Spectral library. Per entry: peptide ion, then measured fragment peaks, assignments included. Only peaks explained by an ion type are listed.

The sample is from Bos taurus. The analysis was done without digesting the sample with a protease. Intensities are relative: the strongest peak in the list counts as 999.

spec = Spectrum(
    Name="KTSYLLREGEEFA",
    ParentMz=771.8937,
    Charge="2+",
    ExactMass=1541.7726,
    mz=[1542.775, 1453.729, 1435.715, 1425.734, 1414.681, 1396.672, 1313.632, 1306.659, 1226.602, 1177.613, 1063.539, 950.455, 837.373, 534.217, 237.123, 120.080],
    i=[999, 94, 14, 46, 124, 19, 141, 96, 28, 25, 35, 41, 21, 11, 12, 13],
    ann=["prec", "b12", "b12-H2O", "a12", "y12", "y12-H2O", "y11", "b11", "y10", "b10", "y9", "y8", "y7", "y5-H2O", "y2", "immonium F"]
)
Assignment confidence: very high

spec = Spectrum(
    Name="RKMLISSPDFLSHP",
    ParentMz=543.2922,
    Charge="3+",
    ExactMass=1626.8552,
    mz=[1627.859, 1028.553, 986.461, 899.424, 816.478, 812.389, 798.467, 729.443, 715.334, 701.446, 697.329, 642.418, 614.419, 600.315, 529.328, 501.330, 453.246, 340.160, 120.081, 116.070, 110.071],
    i=[126, 83, 180, 126, 216, 999, 117, 153, 214, 118, 180, 134, 739, 107, 137, 145, 61, 63, 510, 154, 695],
    ann=["prec", "b9", "y9", "y8", "b7", "y7", "b7-H2O", "b6", "y6", "a6", "y6-H2O", "b5", "a5", "y5", "b4", "a4", "y4", "y3", "immonium F", "y1", "immonium H"]
)
Assignment confidence: very high

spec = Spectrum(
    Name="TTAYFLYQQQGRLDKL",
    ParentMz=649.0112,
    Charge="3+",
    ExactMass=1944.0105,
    mz=[1843.964, 1742.917, 1725.901, 1724.897, 1671.880, 1654.856, 1508.807, 1491.792, 1361.743, 1344.723, 1248.666, 1231.645, 1085.604, 1068.577, 957.544, 829.491, 701.428, 495.260, 424.222, 382.175, 311.138, 283.143, 274.139, 261.158, 260.196, 256.128, 235.107, 233.164, 207.112, 203.102, 185.092, 175.107, 136.075],
    i=[149, 999, 35, 24, 541, 29, 572, 44, 307, 20, 340, 38, 115, 44, 83, 39, 40, 18, 17, 47, 33, 17, 46, 17, 35, 125, 22, 17, 26, 138, 108, 127, 57],
    ann=["y15", "y14", "y14-NH3", "y14-H2O", "y13", "y13-NH3", "y12", "y12-NH3", "y11", "y11-NH3", "y10", "y10-NH3", "y9", "y9-NH3", "y8", "y7", "y6", "internal AYFL", "internal YFL", "internal AYF", "internal YF", "internal YF-CO", "b3", "internal FL", "y2", "b3-H2O", "internal AY", "internal FL-CO", "internal AY-CO", "b2", "b2-H2O", "a2", "immonium Y"]
)
Assignment confidence: very high

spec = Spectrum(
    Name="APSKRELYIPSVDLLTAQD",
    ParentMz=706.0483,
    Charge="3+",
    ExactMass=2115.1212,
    mz=[1855.023, 1837.015, 1783.988, 1765.978, 1682.940, 1654.952, 1569.858, 1551.857, 1541.866, 1456.768, 1438.765, 1323.742, 1242.679, 1155.649, 1058.598, 1030.603, 945.511, 782.450, 625.354, 512.269, 434.186, 417.160, 399.186, 333.139, 316.112, 301.149, 262.102, 245.076, 244.092, 200.102, 185.091, 173.092, 145.097, 136.075, 134.044, 101.070],
    i=[155, 160, 320, 482, 365, 59, 928, 38, 119, 999, 26, 22, 61, 24, 349, 83, 90, 21, 38, 45, 20, 12, 90, 27, 43, 20, 128, 106, 112, 66, 15, 43, 21, 36, 23, 33],
    ann=["b17", "b17-H2O", "b16", "b16-H2O", "b15", "a15", "b14", "b14-H2O", "a14", "b13", "b13-H2O", "b12-H2O", "b11", "b10", "b9", "a9", "b8", "b7", "internal PSVDLL", "internal PSVDL", "y4", "y4-NH3", "internal PSVD", "y3", "y3-NH3", "internal TAQ", "y2", "y2-NH3", "y2-H2O", "internal AQ", "internal PS", "internal TA", "internal TA-CO", "immonium Y", "y1", "immonium Q"]
)
Assignment confidence: very high

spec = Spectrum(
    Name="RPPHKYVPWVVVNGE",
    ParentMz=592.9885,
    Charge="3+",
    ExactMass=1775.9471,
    mz=[1629.893, 1572.875, 1458.834, 1359.764, 1331.774, 1260.694, 1232.700, 1161.623, 1133.631, 881.446, 878.497, 850.503, 779.428, 500.234, 488.272, 482.275, 401.165, 400.181, 383.206, 319.124, 308.687, 302.097, 301.113, 284.139, 256.144, 214.118, 205.081, 199.144, 187.071, 172.071, 148.060, 136.076, 130.050, 102.055],
    i=[144, 180, 257, 941, 127, 999, 230, 220, 85, 85, 297, 62, 67, 18, 51, 48, 78, 21, 76, 55, 18, 34, 25, 68, 24, 17, 123, 15, 33, 20, 73, 28, 30, 23],
    ann=["b14", "b13", "b12", "b11", "a11", "b10", "a10", "b9", "a9", "y8-H2O", "b7", "a7", "b6", "y5-NH3", "b4", "internal VPWV", "y4-NH3", "y4-H2O", "internal VPW", "y3", "b5(2+)", "y3-NH3", "y3-H2O", "internal PW", "internal PW-CO", "internal VN", "y2", "internal VV", "y2-H2O", "internal NG", "y1", "immonium Y", "y1-H2O", "immonium E"]
)
Assignment confidence: very high